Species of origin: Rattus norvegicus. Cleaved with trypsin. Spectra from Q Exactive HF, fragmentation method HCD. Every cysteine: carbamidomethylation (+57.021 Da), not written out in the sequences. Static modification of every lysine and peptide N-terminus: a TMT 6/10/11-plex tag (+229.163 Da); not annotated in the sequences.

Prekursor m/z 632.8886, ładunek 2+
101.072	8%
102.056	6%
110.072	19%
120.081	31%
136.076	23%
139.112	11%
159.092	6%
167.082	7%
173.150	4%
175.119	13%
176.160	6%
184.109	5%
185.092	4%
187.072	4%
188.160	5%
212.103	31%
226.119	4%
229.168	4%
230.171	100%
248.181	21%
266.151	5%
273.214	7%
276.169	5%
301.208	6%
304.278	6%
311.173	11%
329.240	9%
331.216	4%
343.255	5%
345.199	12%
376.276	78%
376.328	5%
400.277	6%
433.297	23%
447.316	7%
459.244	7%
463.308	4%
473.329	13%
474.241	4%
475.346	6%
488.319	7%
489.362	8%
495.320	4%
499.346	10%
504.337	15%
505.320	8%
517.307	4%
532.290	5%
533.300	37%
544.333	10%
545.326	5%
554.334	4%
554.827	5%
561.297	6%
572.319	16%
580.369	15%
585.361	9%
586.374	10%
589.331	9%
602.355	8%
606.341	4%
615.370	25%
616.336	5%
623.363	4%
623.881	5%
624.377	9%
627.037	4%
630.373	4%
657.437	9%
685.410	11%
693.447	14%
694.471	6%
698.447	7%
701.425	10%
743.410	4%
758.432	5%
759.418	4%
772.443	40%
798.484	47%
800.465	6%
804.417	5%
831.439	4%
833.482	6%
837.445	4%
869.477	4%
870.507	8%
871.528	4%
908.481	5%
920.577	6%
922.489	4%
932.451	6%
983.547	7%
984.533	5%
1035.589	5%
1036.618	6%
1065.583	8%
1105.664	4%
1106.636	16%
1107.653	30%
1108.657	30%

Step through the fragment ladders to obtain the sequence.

The uncharged mass of the precursor at m/z 632.8886 (2+) is 1263.763 Da.

y-ion ladder, read starting at the C-terminus, from H2O plus a proton (19.018):
y1 376.276: +357.258 = K(+229.16)
y2 433.297: +57.021 = G
y3 580.369: +147.072 = F
y4 693.447: +113.078 = L/I
y6 920.577: +227.130 = maybe A + R, or L/I + N, or Q + V; order not shown
From the end of the y ladder to the whole peptide (MH+): 344.19 = D with the terminal +229.16

Series: b; read from: N-terminus; start: a proton (1.007):
b1 345.199: +344.192 = D with the terminal +229.16
b2 459.244: +114.045 = N
b3 572.319: +113.075 = L/I
b4 685.410: +113.091 = L/I
Delta (MH+ - H2O - last b): 561.35 = a stretch that the mass alone does not identify

The assignment is DNILFGK, and calculation gives its mass as 1263.759 Da. Telling L from I takes more than these masses.

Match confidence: very high
Interpreted peaks:
- 120.081: F immonium
- 230.171: whole tag
- 345.199: b1
- 376.276: y1
- 433.297: y2
- 459.244: b2
- 544.333: a3
- 572.319: b3
- 580.369: y3
- 623.881: parent-H2O^2
- 624.377: parent-NH3^2
- 685.410: b4
- 693.447: y4
- 920.577: y6